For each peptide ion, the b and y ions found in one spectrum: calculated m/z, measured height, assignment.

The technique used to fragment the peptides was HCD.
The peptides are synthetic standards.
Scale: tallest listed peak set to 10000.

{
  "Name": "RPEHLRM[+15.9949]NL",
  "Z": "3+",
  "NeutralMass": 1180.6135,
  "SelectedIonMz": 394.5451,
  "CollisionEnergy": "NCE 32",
  "peak_list": [[132.102,1801,"y1"],[246.145,200,"y2"],[254.161,5801,"b2"],[260.635,3401,"b4(2+)"],[317.177,600,"b5(2+)"],[383.204,10000,"b3"],[395.228,3601,"b6(2+)"],[464.737,1200,"y7(2+)"],[468.745,800,"b7(2+)"],[520.263,5601,"b4"],[525.767,2400,"b8(2+)"],[549.281,1600,"y4"],[633.347,1000,"b5"],[662.365,1400,"y5"]]
}

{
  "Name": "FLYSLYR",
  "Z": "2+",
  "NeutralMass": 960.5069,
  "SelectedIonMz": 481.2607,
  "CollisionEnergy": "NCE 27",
  "peak_list": [[175.119,400,"y1"],[261.160,2700,"b2"],[338.182,300,"y2"],[351.184,300,"y5(2+)"],[451.266,600,"y3"],[538.298,2800,"y4"],[701.362,10000,"y5"],[814.446,1000,"y6"]]
}

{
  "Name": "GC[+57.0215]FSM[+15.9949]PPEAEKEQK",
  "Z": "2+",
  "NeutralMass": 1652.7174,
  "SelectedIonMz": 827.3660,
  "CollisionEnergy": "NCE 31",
  "peak_list": [[147.113,200,"y1"],[218.059,1801,"b2"],[275.171,400,"y2"],[365.128,600,"b3"],[404.214,300,"y3"],[452.160,700,"b4"],[528.272,1600,"y9(2+)"],[532.309,600,"y4"],[599.195,700,"b5"],[601.790,400,"y10(2+)"],[645.306,200,"y11(2+)"],[661.352,300,"y5"],[718.840,500,"y12(2+)"],[732.389,500,"y6"],[798.855,100,"y13(2+)"],[861.431,200,"y7"],[958.484,1300,"y8"],[1055.537,10000,"y9"],[1202.572,400,"y10"],[1289.604,600,"y11"],[1379.561,100,"b12"],[1436.673,100,"y12"]]
}

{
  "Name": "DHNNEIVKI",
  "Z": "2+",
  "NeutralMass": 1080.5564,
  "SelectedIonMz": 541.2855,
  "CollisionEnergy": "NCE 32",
  "peak_list": [[132.102,700,"y1"],[253.093,6699,"b2"],[260.197,8198,"y2"],[305.614,400,"b5(2+)"],[359.265,1100,"y3"],[367.136,1500,"b3"],[481.179,800,"b4"],[483.772,1100,"y8(2+)"],[610.222,10000,"b5"],[723.306,8999,"b6"],[822.374,6201,"b7"],[829.478,2600,"y7"]]
}

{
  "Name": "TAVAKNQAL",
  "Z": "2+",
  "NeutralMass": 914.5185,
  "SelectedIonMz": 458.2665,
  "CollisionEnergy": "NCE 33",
  "peak_list": [[132.102,2700,"y1"],[173.092,10000,"b2"],[203.139,1000,"y2"],[272.160,1300,"b3"],[331.198,500,"y3"],[343.198,600,"b4"],[357.201,200,"b7(2+)"],[372.224,200,"y7(2+)"],[445.241,700,"y4"],[573.336,3101,"y5"],[585.336,400,"b6"],[644.373,6299,"y6"],[713.394,700,"b7"],[743.441,4399,"y7"],[784.431,400,"b8"],[814.478,400,"y8"]]
}

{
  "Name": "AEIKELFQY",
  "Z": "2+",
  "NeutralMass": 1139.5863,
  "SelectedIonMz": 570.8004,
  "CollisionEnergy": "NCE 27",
  "peak_list": [[182.081,8999,"y1"],[201.087,7998,"b2"],[310.140,2600,"y2"],[314.171,800,"b3"],[342.700,200,"b6(2+)"],[416.234,1100,"b7(2+)"],[442.266,600,"b4"],[457.208,900,"y3"],[480.263,800,"b8(2+)"],[570.292,1000,"y4"],[571.309,3101,"b5"],[684.393,8999,"b6"],[699.335,200,"y5"],[827.430,2500,"y6"],[831.461,10000,"b7"],[940.514,3899,"y7"],[959.520,3999,"b8"],[1069.556,100,"y8"]]
}

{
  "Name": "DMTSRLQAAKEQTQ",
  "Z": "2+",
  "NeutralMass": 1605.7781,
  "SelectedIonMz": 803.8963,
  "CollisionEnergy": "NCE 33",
  "peak_list": [[147.076,6802,"y1"],[247.075,1400,"b2"],[248.124,7798,"y2"],[348.122,800,"b3"],[376.183,1200,"y3"],[416.703,300,"b7(2+)"],[452.230,700,"y8(2+)"],[487.740,300,"b9(2+)"],[505.225,500,"y4"],[551.787,200,"b10(2+)"],[591.255,2600,"b5"],[616.309,6001,"b11(2+)"],[630.339,400,"y11(2+)"],[633.320,2400,"y5"],[680.338,3799,"b12(2+)"],[704.340,2400,"b6"],[730.862,1801,"b13(2+)"],[746.383,1801,"y13(2+)"],[775.394,6001,"y7"],[832.398,5200,"b7"],[903.435,4199,"b8"],[974.472,10000,"b9"],[1102.567,5898,"b10"],[1231.610,2900,"b11"],[1259.670,300,"y11"],[1359.669,600,"b12"]]
}

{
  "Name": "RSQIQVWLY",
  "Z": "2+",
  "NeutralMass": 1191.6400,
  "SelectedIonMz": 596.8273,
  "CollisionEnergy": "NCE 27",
  "peak_list": [[182.081,2300,"y1"],[295.165,3301,"y2"],[307.174,700,"b5(2+)"],[356.709,1500,"b6(2+)"],[372.199,200,"b3"],[449.748,3999,"b7(2+)"],[481.245,700,"y3"],[485.283,600,"b4"],[506.290,1200,"b8(2+)"],[613.342,2000,"b5"],[712.410,8901,"b6"],[898.489,10000,"b7"],[1011.573,3401,"b8"]]
}

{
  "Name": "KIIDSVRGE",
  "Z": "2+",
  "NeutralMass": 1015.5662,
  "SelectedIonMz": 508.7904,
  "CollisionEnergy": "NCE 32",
  "peak_list": [[242.186,600,"b2"],[355.270,300,"b3"],[361.183,200,"y3"],[460.251,200,"y4"],[470.297,200,"b4"],[547.283,3000,"y5"],[662.310,3401,"y6"],[775.394,10000,"y7"],[888.479,4099,"y8"]]
}